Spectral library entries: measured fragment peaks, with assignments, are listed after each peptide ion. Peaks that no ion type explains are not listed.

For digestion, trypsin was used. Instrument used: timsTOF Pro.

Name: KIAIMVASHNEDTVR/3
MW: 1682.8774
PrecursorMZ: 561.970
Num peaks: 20
346.124 5 EDT internal
375.232 9 y3
490.261 10 y4
514.744 10 y9++
533.291 6 b10++
556.290 14 prec-NH3+++
564.285 5 y10++
619.306 14 y5
655.334 6 b12++
686.344 8 y12++
713.350 11 y13-NH3++
733.349 50 y6
870.409 24 y7
957.435 30 y8
1028.483 59 y9
1127.535 21 y10
1258.590 44 y11
1442.712 100 y13
1555.800 35 y14
1683.892 58 prec
Assignment confidence: very strong, 99%

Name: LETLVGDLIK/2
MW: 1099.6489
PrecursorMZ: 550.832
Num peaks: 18
215.140 14 a2
326.174 29 b3-H2O
344.185 5 b3
373.280 5 y3
385.208 11 LVGD internal
399.225 7 GDLI internal
420.764 4 y8-H2O++
470.300 6 y4-H2O
541.835 4 prec-H2O++
545.330 46 y5
595.341 4 b6-H2O
626.385 4 y6-H2O
644.399 100 y6
757.483 36 y7
840.529 14 y8-H2O
858.535 88 y8
969.563 8 y9-H2O
987.571 21 y9
Assignment confidence: very strong, 99%

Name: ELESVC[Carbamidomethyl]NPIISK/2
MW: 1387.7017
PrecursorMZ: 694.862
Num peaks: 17
215.138 7 a2
243.139 10 b2
275.084 8 C[Carbamidomethyl]N internal
324.230 16 PII internal
347.234 10 y3
354.170 7 b3-H2O
372.179 9 b3
441.199 18 b4-H2O
485.222 6 C[Carbamidomethyl]NPI internal
557.369 46 y5
654.388 4 y6-NH3
671.411 30 y6
831.443 100 y7
930.512 23 y8
1017.547 55 y9
1128.577 5 y10-H2O
1146.591 13 y10
Assignment confidence: very strong, 99%